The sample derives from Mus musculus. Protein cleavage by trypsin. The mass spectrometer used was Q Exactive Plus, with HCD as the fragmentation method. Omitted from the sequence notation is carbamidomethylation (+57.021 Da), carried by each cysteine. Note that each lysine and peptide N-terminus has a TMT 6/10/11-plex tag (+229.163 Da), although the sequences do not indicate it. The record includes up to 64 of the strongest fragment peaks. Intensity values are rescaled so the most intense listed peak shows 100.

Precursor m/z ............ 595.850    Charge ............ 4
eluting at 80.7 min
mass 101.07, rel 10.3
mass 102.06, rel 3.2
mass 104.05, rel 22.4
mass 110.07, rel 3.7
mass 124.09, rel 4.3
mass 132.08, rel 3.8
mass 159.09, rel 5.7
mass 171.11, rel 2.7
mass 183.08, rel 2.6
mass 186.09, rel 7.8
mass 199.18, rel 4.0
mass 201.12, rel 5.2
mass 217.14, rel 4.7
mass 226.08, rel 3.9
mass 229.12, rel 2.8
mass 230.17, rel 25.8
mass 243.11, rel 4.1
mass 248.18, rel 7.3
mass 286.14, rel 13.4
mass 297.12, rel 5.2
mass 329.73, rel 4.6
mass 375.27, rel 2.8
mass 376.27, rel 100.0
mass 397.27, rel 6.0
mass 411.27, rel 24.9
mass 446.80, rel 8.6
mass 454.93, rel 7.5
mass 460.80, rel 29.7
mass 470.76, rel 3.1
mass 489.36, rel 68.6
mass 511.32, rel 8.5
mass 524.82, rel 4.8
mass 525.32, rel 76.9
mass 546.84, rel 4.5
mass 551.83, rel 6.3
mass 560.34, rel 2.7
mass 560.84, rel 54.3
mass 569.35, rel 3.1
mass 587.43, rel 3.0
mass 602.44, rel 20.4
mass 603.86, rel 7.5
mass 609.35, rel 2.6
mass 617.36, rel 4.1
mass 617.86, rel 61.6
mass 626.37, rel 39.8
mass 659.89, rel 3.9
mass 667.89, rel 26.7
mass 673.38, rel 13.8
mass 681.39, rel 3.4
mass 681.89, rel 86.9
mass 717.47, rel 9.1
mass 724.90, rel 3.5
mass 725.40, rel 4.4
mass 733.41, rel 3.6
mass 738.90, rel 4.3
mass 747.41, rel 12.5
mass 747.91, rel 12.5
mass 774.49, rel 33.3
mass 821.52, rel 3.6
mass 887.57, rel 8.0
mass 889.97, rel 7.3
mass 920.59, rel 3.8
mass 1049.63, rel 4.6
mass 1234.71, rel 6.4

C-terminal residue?
K, that is, lysine.

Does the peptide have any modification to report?
The answer is no.

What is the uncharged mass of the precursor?
Neutral mass: 2379.371 Da; formula: (m/z − 1.00728) × 4.

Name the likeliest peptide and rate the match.
1) KAYVEANQMLGDLIK, confident

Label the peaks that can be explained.
m/z 376.27: y1
m/z 489.36: y2
m/z 602.44: y3
m/z 717.47: y4
m/z 774.49: y5
m/z 887.57: y6
m/z 587.43: b1
m/z 329.73: b2++
m/z 821.52: b3
m/z 411.27: b3++
m/z 920.59: b4
m/z 460.80: b4++
m/z 1049.63: b5
m/z 525.32: b5++
m/z 560.84: b6++
m/z 1234.71: b7
m/z 617.86: b7++
m/z 681.89: b8++
m/z 747.41: b9++
m/z 889.97: b12++
m/z 551.83: b6-H2O++
m/z 609.35: b7-NH3++
m/z 673.38: b8-NH3++
m/z 738.90: b9-NH3++
m/z 171.11: int. LG
m/z 186.09: int. AN
m/z 201.12: int. VE-CO
m/z 229.12: int. VE
m/z 243.11: int. NQ
m/z 286.14: int. LGD
m/z 101.07: immonium Q
m/z 102.06: immonium E
m/z 104.05: immonium M
m/z 230.17: whole tag
m/z 747.91: b9++ isotope